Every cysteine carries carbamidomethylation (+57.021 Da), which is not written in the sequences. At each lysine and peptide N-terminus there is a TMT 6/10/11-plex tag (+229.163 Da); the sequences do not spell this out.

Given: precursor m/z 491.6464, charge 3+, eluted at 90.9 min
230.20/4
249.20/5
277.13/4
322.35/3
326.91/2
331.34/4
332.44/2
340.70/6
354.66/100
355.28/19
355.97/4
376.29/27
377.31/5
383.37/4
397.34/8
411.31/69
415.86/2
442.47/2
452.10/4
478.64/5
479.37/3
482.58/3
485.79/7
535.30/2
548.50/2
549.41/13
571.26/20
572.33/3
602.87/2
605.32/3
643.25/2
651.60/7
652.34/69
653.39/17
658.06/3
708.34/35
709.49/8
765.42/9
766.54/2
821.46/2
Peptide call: VLEHIYLK
Posterior probability: 0.99
Modifications: only the fixed ones
Monoisotopic mass: 1471.9168 Da
Precursor error: +0.4 ppm
Explained intensity: 78%
Cleavages seen: 4 of 7
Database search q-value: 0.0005
Protein's organism: Paratrimastix pyriformis
Neutral mass: 1471.917 Da
Fragment annotation: b4(2+) 354.66, y1 376.29, y1 iso1 377.31, y4(2+) 383.37, b5(2+) 411.31, b7(2+) 549.41, b3 571.26, b3 iso1 572.33, y3 652.34, y3 iso1 653.39, b4 708.34, b4 iso1 709.49, y4 765.42, y4 iso1 766.54, b5 821.46

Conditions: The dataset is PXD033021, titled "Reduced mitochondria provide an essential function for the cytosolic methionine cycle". Sample from Paratrimastix pyriformis. Sample conditions: material: cells; tmt channels: differential centrifugation subcellular fractions (LOPIT). Digestion was done with trypsin. Instrument: Orbitrap Fusion, CID. Fragments were measured at unit resolution, so match them within 0.5 m/z.